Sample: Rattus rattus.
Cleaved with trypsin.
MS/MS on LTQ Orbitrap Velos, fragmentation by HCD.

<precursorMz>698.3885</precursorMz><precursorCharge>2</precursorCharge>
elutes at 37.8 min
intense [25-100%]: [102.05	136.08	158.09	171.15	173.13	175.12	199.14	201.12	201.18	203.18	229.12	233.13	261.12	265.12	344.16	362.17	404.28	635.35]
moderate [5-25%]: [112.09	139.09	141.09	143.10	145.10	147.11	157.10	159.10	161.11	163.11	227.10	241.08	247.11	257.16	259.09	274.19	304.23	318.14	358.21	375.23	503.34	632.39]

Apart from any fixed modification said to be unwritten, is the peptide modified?
Yes, the peptide carries an iTRAQ 8-plex tag on the N-terminus.

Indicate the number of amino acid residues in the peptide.
9 residues long.

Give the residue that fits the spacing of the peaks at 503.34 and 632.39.
The interval measures 129.05 and matches glutamate (E), residue mass 129.04.

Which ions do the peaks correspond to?
102.05 [imm E], 112.09 [imm R-17], 136.08 [imm Y], 158.09 [y1-17], 175.12 [y1], 257.16 [y2-17], 274.19 [y2], 344.16 [internal PYT-18], 358.21 [y3-17], 362.17 [internal PYT], 375.23 [y3], 404.28 [b1], 503.34 [b2], 632.39 [b3], 635.35 [y5]

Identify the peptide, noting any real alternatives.
[+304.2054]-VVEEPYTVR (almost certain)

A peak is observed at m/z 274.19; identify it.
The signal at m/z 274.19 corresponds to y2, namely the last 2 residues (VR), charge 1+.

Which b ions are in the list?
b1, b2 and b3.

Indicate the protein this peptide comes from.
Clustered mitochondria protein homolog (Cluh, A0A0U1RRV5, Rattus norvegicus), residues 156 to 164; the same sequence is also encoded elsewhere (other genes: 1).